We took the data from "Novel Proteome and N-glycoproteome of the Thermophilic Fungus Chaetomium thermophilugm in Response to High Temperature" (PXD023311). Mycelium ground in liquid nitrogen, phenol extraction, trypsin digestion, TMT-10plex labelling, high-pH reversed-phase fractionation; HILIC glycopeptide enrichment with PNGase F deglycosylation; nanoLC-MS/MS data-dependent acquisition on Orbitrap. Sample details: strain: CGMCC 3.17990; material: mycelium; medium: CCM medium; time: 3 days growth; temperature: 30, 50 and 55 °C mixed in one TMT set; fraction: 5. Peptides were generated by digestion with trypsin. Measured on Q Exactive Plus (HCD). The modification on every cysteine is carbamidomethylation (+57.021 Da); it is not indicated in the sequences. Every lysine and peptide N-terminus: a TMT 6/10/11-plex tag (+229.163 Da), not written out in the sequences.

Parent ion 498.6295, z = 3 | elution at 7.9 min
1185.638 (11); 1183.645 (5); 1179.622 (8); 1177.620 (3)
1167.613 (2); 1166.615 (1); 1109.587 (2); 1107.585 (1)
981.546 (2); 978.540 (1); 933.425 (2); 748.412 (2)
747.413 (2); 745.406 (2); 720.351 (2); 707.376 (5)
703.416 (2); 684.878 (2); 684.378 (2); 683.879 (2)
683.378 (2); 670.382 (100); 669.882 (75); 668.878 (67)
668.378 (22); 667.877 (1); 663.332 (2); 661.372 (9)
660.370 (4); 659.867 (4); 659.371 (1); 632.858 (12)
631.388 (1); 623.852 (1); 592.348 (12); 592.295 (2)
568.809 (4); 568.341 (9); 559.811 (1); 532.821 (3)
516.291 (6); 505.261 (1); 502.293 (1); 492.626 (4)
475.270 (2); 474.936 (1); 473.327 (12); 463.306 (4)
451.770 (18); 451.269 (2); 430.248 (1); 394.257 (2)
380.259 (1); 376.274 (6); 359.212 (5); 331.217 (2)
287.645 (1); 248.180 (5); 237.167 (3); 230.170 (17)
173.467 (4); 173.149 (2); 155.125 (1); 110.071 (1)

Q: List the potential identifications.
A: EAKDESK (confident)

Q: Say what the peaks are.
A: 230.170: tag ion; 331.217: a1; 359.212: b1; 376.274: y1; 394.257: b3^2; 430.248: b2; 451.770: b4^2; 463.306: y2; 492.626: precursor-18^3; 516.291: b5^2; 532.821: y5^2; 559.811: b6^2; 568.341: y6^2; 592.348: y3; 707.376: y4
Probable co-eluting peptide: GM(+15.99)ASAGSGSAPK (3+), giving 473.327: y2; 505.261: b3; 592.295: b4; 663.332: b5; 720.351: b6